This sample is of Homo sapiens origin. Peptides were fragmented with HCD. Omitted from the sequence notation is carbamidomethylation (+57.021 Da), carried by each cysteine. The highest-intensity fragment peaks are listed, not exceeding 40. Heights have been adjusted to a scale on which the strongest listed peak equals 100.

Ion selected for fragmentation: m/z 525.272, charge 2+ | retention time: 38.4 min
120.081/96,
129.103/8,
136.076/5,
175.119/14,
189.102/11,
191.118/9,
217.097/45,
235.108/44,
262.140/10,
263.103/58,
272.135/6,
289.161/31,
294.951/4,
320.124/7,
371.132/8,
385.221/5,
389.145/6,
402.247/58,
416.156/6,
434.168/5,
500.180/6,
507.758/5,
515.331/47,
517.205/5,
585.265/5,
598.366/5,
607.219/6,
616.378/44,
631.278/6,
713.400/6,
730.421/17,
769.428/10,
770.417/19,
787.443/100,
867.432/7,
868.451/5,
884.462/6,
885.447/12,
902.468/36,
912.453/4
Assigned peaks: immonium F 120.081, y1 175.119, a2 235.108, b2 263.103, y2-NH3 272.135, y2 289.161, b3 320.124, y3-NH3 385.221, y3 402.247, b4-H2O 416.156, b4 434.168, y4 515.331, b5-H2O 517.205, y5-H2O 598.366, y5 616.378, b6-NH3 631.278, y6-NH3 713.400, y6 730.421, y7-H2O 769.428, y7-NH3 770.417, y7 787.443, y8-H2O 884.462, y8-NH3 885.447, y8 902.468
Likeliest peptide: FDGNTLLNR [0.99]
PTMs: none | Formula: C45H72N14O15 | Theoretical neutral mass: 1048.5302 Da | From protein: Tyrosine-protein phosphatase non-receptor type 12 (PTPN12, Q05209) | Precursor neutral mass: 1048.529 Da | Order not fixed by the main ion series: none